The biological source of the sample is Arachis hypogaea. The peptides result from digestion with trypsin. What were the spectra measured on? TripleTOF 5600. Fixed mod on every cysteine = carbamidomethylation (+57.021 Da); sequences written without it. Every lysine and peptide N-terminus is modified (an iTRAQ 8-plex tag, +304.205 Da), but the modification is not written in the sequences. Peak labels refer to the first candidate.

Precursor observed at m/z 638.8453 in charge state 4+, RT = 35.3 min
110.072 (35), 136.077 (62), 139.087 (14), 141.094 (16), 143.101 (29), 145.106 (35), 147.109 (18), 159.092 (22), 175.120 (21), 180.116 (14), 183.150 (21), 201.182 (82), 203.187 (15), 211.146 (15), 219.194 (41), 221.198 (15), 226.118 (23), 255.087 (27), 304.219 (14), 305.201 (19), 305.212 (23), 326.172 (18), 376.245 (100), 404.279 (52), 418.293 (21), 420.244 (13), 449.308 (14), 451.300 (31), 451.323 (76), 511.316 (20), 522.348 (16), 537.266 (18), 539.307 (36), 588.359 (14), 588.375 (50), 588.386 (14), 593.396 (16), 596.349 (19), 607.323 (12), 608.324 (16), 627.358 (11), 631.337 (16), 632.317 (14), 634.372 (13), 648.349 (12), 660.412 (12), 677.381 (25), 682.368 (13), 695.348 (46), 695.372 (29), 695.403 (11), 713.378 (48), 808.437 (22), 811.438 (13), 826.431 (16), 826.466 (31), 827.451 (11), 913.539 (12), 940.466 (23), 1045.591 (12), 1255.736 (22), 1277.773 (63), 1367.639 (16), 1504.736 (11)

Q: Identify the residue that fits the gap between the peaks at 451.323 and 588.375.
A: Between the peaks lies a gap of 137.052, matching histidine (H), for which the residue mass is 137.059.

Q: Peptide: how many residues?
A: The peptide has 17 residues.

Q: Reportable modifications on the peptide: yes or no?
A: Negative.

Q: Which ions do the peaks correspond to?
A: {"y1+": 451.323, "y2+": 588.375, "y6+": 1045.591, "y8+": 1255.736, "b1+": 376.245, "b2+": 539.307, "b4+": 713.378, "b5+": 826.466, "y5-NH3+": 913.539, "b3-H2O+": 608.324, "b4-H2O+": 695.372, "b5-H2O+": 808.437, "a2+": 511.316, "internal PLD": 326.172, "immonium H": 110.072, "immonium Y": 136.077, "cleaved tag": 305.212}

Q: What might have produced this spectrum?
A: AYSSLLEDNPLDQTIHK (confidence 0.99)

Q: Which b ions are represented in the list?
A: b1, b2, b4 and b5.